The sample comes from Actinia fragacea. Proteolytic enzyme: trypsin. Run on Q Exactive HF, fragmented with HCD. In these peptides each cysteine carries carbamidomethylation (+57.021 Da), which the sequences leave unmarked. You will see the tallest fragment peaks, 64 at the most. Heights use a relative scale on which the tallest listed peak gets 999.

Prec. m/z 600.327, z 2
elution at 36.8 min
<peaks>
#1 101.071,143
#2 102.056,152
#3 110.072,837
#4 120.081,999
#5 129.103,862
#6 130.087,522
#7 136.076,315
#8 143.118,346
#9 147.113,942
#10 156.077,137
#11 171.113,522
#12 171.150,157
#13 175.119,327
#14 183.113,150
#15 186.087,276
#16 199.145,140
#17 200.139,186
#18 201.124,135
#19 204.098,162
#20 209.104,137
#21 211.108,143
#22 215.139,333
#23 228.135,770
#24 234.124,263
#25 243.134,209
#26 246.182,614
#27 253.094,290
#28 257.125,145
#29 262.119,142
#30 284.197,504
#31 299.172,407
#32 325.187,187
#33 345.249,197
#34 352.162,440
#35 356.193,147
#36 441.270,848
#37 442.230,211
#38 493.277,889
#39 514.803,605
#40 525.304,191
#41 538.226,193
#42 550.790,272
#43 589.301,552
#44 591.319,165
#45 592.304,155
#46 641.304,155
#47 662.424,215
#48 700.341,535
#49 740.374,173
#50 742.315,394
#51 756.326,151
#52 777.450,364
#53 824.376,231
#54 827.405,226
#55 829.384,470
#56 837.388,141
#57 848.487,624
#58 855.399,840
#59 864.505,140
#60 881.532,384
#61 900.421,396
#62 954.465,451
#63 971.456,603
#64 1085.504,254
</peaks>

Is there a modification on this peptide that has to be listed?
No, none to report.

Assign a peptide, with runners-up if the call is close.
#1 VDHADFGLVVK (0.99)

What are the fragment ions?
147.113 y1
246.182 y2
345.249 y3
662.424 y6
777.450 y7
848.487 y8
493.277 y9(2+)
550.790 y10(2+)
352.162 b3
538.226 b5
742.315 b7
855.399 b8
954.465 b9
129.103 y1-H2O
130.087 y1-NH3
837.388 b8-H2O
827.405 a8
591.319 prec-H2O(2+)
110.072 imm. H
120.081 imm. F

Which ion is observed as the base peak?
m/z 120.081: imm. F, the immonium ion of phenylalanine.

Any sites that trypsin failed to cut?
No missed cleavages.